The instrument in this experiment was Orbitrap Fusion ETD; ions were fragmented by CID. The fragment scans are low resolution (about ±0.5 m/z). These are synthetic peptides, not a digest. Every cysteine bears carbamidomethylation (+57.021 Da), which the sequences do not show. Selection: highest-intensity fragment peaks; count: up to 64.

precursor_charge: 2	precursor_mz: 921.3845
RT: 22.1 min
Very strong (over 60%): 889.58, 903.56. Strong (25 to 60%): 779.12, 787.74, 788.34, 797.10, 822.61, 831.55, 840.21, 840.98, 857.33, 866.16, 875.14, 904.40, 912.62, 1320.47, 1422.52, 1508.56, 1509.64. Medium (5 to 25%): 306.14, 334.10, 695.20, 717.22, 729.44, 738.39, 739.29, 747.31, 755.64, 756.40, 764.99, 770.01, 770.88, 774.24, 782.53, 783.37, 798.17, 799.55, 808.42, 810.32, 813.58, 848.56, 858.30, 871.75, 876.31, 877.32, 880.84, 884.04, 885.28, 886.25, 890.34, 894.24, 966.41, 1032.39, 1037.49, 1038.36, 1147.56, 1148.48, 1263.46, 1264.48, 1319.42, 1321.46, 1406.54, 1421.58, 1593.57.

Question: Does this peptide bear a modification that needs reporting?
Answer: Yes, this peptide has oxidation on M1.

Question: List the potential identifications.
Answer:
  M(ox)WSTGPEARDGDSSVSSG (almost certain)

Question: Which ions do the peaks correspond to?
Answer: 306.14 (a2) | 334.10 (b2) | 695.20 (y8) | 747.31 (b14++) | 797.10 (b15++) | 810.32 (y9) | 884.04 (b17++) | 912.62 (precursor-H2O++) | 966.41 (y10) | 1032.39 (b9) | 1037.49 (y11) | 1038.36 (y11 13C) | 1147.56 (b10) | 1263.46 (y13) | 1264.48 (y13 13C) | 1319.42 (b12) | 1320.47 (y14) | 1321.46 (y14 13C) | 1406.54 (b13) | 1421.58 (y15) | 1508.56 (y16) | 1509.64 (y16 13C)

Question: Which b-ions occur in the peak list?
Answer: b2, b9, b10, b12, b13, b14, b15 and b17.

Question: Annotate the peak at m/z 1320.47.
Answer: The peak at m/z 1320.47 is assigned to y14, which represents the last 14 residues (GPEARDGDSSVSSG), charge 1+.

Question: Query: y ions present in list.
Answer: y8, y9, y10, y11, y13, y14, y15 and y16.